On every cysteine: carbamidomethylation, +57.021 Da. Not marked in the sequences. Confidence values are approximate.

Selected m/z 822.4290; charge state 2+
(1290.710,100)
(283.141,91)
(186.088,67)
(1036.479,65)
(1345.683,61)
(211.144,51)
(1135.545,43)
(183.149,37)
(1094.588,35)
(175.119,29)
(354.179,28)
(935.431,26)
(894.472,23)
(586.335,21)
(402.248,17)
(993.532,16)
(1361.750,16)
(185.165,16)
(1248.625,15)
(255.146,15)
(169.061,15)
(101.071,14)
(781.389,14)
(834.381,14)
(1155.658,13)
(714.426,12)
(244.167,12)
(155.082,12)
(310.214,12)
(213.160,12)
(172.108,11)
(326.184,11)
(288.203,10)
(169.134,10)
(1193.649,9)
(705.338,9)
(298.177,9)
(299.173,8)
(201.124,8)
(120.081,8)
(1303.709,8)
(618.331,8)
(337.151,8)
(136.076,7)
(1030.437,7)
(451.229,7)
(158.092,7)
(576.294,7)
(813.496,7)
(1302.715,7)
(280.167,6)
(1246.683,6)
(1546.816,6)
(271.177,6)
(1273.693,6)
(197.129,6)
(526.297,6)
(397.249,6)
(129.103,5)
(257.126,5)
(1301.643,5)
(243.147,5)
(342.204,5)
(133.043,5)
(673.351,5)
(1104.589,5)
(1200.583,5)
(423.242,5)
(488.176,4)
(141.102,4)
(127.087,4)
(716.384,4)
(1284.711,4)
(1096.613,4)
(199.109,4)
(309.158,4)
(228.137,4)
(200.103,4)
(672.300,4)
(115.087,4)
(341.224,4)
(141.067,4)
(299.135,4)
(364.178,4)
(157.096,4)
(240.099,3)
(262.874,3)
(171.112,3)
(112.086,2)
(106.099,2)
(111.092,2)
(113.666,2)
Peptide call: ANIPLVTTEECQIR
Estimated probability: 90%
Precursor error: +5.2 ppm
Bond coverage: 11 of 13
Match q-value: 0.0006
Protein match: Coagulation factor XI isoform X1 (F11, A0A6J2DEY6)
Protein positions: 555-568
Observed mass: 1642.843 Da
Order taken from the database: A1-N2, C11-Q12
Annotated peaks: 175.119 y1 +R, 288.203 y2 +I, 576.294 y4 +CQ, 705.338 y5 +E, 834.381 y6 +E, 935.431 y7 +T, 1036.479 y8 +T, 1135.545 y9 +V, 1248.625 y10 +L, 1345.683 y11 +P, 673.351 y11++, 186.088 b2 +AN, 299.173 b3 +I, 169.061 b2-NH3, 158.092 a2, 271.177 a3, 310.214 int(PLV), 101.071 imm Q, 133.043 imm C(cam)

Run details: Source species: Zalophus californianus. The sample: material: plasma, undepleted. Cleaved with trypsin. Instrument for these spectra: Orbitrap Fusion Lumos.